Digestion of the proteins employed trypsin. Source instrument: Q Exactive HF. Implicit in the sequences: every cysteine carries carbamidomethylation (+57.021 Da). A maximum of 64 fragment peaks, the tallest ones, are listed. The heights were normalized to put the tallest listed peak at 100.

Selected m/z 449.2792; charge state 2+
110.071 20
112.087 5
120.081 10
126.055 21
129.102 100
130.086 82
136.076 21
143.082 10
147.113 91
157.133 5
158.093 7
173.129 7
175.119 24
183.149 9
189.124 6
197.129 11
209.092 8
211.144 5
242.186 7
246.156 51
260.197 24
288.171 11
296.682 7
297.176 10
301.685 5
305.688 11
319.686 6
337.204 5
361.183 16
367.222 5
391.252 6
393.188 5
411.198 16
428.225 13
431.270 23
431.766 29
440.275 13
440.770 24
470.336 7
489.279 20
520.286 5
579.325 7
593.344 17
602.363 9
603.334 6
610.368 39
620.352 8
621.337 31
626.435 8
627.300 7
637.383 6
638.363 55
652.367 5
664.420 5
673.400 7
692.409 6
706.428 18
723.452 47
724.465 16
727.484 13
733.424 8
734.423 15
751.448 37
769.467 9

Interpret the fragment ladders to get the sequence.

The neutral mass of the precursor (m/z 449.2792, 2+) is 896.544 Da.

y fragments, read from the C-terminus, starting with one water and one proton (19.018):
y1 147.113: +128.095 = K
y2 260.197: +113.084 = L/I
y4 470.336: +210.139 = perhaps L/I + P (order unknown)
y5 626.435: +156.099 = R
y6 727.484: +101.049 = T
Going from the last y ion to the whole peptide (MH+): 170.07 = Q with the terminal +42.01

Here is the b series, read from the N-terminus and starting from a proton (1.007):
b(n) 428.225: +427.218 = an unresolved gap
b(n) 638.363: +210.138 = perhaps L/I + P (order unknown)
b(n) 751.448: +113.085 = L/I
Going from the last b ion to the whole peptide (MH+ minus water): 128.09 = K

Reading, N- to C-terminus: (+42.01)-QTR[210.138 Da]LK (unresolved stretches are given as masses). Leu and Ile weigh the same, so both are written L.

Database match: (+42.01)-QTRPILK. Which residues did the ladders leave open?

210.138 = PI (calculated 210.137)
The peptide's calculated mass is 896.544 Da.

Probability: 85%
Annotated peaks: 147.11 [y1], 260.20 [y2], 470.34 [y4], 626.44 [y5], 727.48 [y6], 428.23 [b3], 638.36 [b5], 319.69 [b5++], 751.45 [b6], 129.10 [y1-H2O], 130.09 [y1-NH3], 242.19 [y2-H2O], 411.20 [b3-NH3], 620.35 [b5-H2O], 621.34 [b5-NH3], 734.42 [b6-NH3], 367.22 [b6-H2O++], 143.08 [a1], 610.37 [a5], 723.45 [a6], 440.28 [prec-H2O++], 440.77 [prec-NH3++], 183.15 [internal PI-CO], 211.14 [internal PI], 112.09 [R-NH3 immonium]